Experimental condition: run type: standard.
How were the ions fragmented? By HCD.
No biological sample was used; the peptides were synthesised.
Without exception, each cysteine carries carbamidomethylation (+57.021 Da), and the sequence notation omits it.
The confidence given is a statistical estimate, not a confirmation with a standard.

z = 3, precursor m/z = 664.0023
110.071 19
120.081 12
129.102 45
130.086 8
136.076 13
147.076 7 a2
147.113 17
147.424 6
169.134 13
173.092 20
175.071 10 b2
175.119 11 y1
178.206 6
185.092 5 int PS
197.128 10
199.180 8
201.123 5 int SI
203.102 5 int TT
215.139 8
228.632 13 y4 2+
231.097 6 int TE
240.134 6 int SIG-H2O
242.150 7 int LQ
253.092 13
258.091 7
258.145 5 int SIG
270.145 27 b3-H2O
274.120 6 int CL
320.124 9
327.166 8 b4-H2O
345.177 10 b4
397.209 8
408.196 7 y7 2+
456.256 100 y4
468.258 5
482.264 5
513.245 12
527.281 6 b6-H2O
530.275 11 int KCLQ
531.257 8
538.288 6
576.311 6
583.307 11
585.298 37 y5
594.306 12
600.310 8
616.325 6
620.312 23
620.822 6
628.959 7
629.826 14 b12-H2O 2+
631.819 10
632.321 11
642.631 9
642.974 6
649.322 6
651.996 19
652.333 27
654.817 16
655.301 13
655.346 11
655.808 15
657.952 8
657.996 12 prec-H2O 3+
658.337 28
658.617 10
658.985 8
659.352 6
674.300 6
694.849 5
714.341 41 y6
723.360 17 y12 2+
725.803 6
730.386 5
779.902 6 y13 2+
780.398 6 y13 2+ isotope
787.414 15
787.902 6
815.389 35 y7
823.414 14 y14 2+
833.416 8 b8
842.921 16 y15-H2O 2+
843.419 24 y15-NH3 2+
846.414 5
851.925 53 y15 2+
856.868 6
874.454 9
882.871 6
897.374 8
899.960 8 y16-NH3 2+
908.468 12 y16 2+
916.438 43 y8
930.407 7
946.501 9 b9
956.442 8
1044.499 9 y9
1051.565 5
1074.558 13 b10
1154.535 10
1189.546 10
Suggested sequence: SSIGSIKCLQTTEEPPSR
Assignment confidence: near certain
Lower-ranked matches: -
PTMs: only the fixed ones; Monoisotopic mass: 1988.9837 Da